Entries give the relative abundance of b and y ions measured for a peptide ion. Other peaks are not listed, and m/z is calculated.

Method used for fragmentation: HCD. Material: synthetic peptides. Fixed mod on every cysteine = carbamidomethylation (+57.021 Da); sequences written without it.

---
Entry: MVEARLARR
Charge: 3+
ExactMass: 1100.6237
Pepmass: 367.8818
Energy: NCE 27
mz_values: [166.114, 175.119, 201.632, 231.116, 258.174, 331.220, 336.225, 360.159, 371.743, 402.257, 436.265, 464.263, 485.799, 515.341, 771.418]
intensity_values: [1, 24, 1, 5, 1, 1, 1, 1, 24, 1, 83, 3, 100, 1, 1]
ann: ["y2 2+", "y1", "y3 2+", "b2", "y4 2+", "y2", "y5 2+", "b3", "y6 2+", "y3", "y7 2+", "b8 2+", "y8 2+", "y4", "b7"]

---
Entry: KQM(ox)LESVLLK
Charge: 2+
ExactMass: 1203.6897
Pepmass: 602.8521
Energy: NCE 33
mz_values: [147.113, 257.161, 260.197, 323.665, 367.181, 373.281, 404.196, 416.715, 472.349, 473.257, 517.280, 529.799, 538.805, 559.381, 646.323, 688.424, 733.355, 801.508, 832.423, 945.507, 948.543, 1058.591, 1076.602]
intensity_values: [100, 12, 89, 2, 6, 32, 6, 3, 7, 2, 8, 25, 8, 25, 13, 21, 26, 26, 73, 56, 29, 15, 15]
ann: ["y1", "b2", "y2", "b5 2+", "b6 2+", "y3", "b3", "b7 2+", "y4", "b8 2+", "b4", "b9 2+", "y9 2+", "y5", "b5", "y6", "b6", "y7", "b7", "b8", "y8", "b9", "y9"]

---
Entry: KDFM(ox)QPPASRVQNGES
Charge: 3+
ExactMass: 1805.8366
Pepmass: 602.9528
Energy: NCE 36
mz_values: [106.050, 244.129, 269.620, 333.649, 382.176, 391.198, 430.702, 474.231, 522.757, 538.233, 571.283, 587.787, 637.322, 666.292, 701.351, 758.372, 763.344, 786.883, 789.385, 851.404, 876.417, 931.434, 947.454, 1044.507]
intensity_values: [100, 10, 6, 11, 8, 11, 2, 30, 4, 13, 22, 17, 9, 61, 20, 12, 5, 21, 4, 19, 6, 3, 6, 12]
ann: ["y1", "b2", "b4 2+", "b5 2+", "b6 2+", "b3", "b7 2+", "y9 2+", "y10 2+", "b4", "y11 2+", "b10 2+", "b11 2+", "b5", "b12 2+", "b13 2+", "b6", "b14 2+", "y7", "b15 2+", "y8", "b8", "y9", "y10"]

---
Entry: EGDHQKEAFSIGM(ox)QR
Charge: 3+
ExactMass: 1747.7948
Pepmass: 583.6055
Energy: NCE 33
mz_values: [175.119, 303.178, 310.663, 354.179, 412.680, 448.199, 450.213, 507.234, 521.733, 565.249, 567.216, 591.800, 620.318, 695.311, 707.350, 724.359, 824.353, 854.419, 895.390, 925.456, 1042.459, 1054.499, 1129.491]
intensity_values: [8, 6, 7, 1, 5, 6, 7, 100, 5, 5, 12, 2, 40, 7, 71, 2, 4, 16, 13, 10, 2, 2, 2]
ann: ["y1", "y2", "y5 2+", "y6 2+", "b7 2+", "b8 2+", "y3", "y4", "b9 2+", "b10 2+", "b5", "y10 2+", "y5", "b6", "y6", "y12 2+", "b7", "y7", "b8", "y8", "b9", "y9", "b10"]

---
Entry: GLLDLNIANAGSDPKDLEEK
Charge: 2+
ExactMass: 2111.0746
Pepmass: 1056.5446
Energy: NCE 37
mz_values: [147.113, 171.113, 276.155, 284.197, 399.224, 405.198, 512.308, 518.282, 626.351, 633.309, 739.435, 761.404, 858.457, 973.484, 1060.516, 1117.537, 1188.574, 1302.617, 1373.654, 1486.738, 1600.781]
intensity_values: [5, 3, 8, 11, 29, 5, 6, 11, 6, 12, 4, 4, 100, 4, 3, 8, 4, 4, 11, 4, 3]
ann: ["y1", "b2", "y2", "b3", "b4", "y3", "b5", "y4", "b6", "y5", "b7", "y6", "y7", "y8", "y9", "y10", "y11", "y12", "y13", "y14", "y15"]

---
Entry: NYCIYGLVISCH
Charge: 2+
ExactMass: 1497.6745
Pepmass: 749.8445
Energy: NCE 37
mz_values: [156.077, 278.114, 316.107, 403.139, 438.144, 516.224, 615.292, 785.397, 948.461, 1061.545]
intensity_values: [100, 32, 62, 84, 72, 43, 20, 27, 22, 7]
ann: ["y1", "b2", "y2", "y3", "b3", "y4", "y5", "y7", "y8", "y9"]

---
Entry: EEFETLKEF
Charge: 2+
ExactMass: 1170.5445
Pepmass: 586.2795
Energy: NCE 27
mz_values: [166.086, 259.092, 295.129, 383.703, 406.161, 423.224, 457.237, 503.740, 535.203, 536.308, 636.251, 637.356, 766.398, 877.430, 913.467, 1006.473, 1042.509]
intensity_values: [58, 73, 12, 1, 10, 87, 25, 4, 5, 42, 4, 100, 55, 5, 66, 13, 3]
ann: ["y1", "b2", "y2", "y6 2+", "b3", "y3", "y7 2+", "b8 2+", "b4", "y4", "b5", "y5", "y6", "b7", "y7", "b8", "y8"]

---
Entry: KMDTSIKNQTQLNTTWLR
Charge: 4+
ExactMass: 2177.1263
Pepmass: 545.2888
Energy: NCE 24
mz_values: [175.119, 288.203, 383.197, 452.256, 463.578, 474.282, 523.769, 535.275, 574.292, 575.330, 638.322, 676.378, 694.864, 751.885, 790.421, 903.505]
intensity_values: [40, 27, 23, 13, 14, 100, 44, 61, 33, 73, 98, 69, 53, 39, 68, 23]
ann: ["y1", "y2", "b10 3+", "y7 2+", "b12 3+", "y3", "b9 2+", "b14 3+", "b10 2+", "y4", "b11 2+", "y5", "b12 2+", "b13 2+", "y6", "y7"]

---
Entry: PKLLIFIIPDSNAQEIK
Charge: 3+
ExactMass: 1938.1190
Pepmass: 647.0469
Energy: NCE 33
mz_values: [147.113, 226.155, 260.197, 339.239, 356.741, 389.239, 413.283, 452.323, 501.249, 517.298, 557.791, 565.407, 588.335, 702.378, 712.476, 789.410, 825.560, 904.437, 938.644, 1001.490, 1114.574]
intensity_values: [9, 7, 6, 5, 3, 3, 2, 11, 46, 5, 3, 11, 5, 4, 46, 19, 66, 20, 12, 100, 4]
ann: ["y1", "b2", "y2", "b3", "b6 2+", "y3", "b7 2+", "b4", "y9 2+", "y4", "y10 2+", "b5", "y5", "y6", "b6", "y7", "b7", "y8", "b8", "y9", "y10"]

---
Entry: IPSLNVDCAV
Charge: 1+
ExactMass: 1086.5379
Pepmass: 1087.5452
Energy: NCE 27
mz_values: [211.144, 298.176, 349.154, 411.260, 464.181, 525.303, 563.249, 624.372, 677.292, 739.398, 790.376, 877.408, 899.429, 970.466, 974.461]
intensity_values: [9, 16, 9, 11, 9, 51, 5, 98, 22, 100, 14, 8, 41, 78, 74]
ann: ["b2", "b3", "y3", "b4", "y4", "b5", "y5", "b6", "y6", "b7", "y7", "y8", "b8", "b9", "y9"]

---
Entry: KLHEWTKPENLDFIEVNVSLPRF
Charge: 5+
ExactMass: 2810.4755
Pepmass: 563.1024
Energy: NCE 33
mz_values: [127.087, 166.086, 210.124, 242.186, 254.648, 266.666, 310.182, 322.187, 347.687, 359.716, 379.245, 398.211, 419.240, 421.888, 459.582, 462.259, 497.925, 508.288, 532.324, 546.947, 575.306, 584.642, 619.356, 627.656, 632.328, 688.870, 694.367, 718.425, 746.383, 795.415, 798.422, 819.917, 832.468, 876.459, 923.510, 931.536, 940.981, 990.515, 1047.536, 1149.605]
intensity_values: [1, 5, 4, 2, 1, 1, 1, 2, 1, 1, 6, 1, 55, 1, 1, 1, 15, 6, 25, 6, 3, 1, 100, 1, 6, 4, 4, 18, 38, 4, 2, 49, 14, 16, 2, 2, 18, 3, 1, 1]
ann: ["b3 3+", "y1", "y3 2+", "b2", "b4 2+", "y4 2+", "y5 2+", "y2", "b5 2+", "y6 2+", "b3", "b6 2+", "y3", "b10 3+", "b11 3+", "b7 2+", "b12 3+", "b4", "y4", "b13 3+", "b9 2+", "b14 3+", "y5", "b15 3+", "b10 2+", "b11 2+", "b5", "y6", "b12 2+", "b6", "b20 3+", "b13 2+", "y7", "b14 2+", "b7", "y8", "b15 2+", "b16 2+", "b17 2+", "b9"]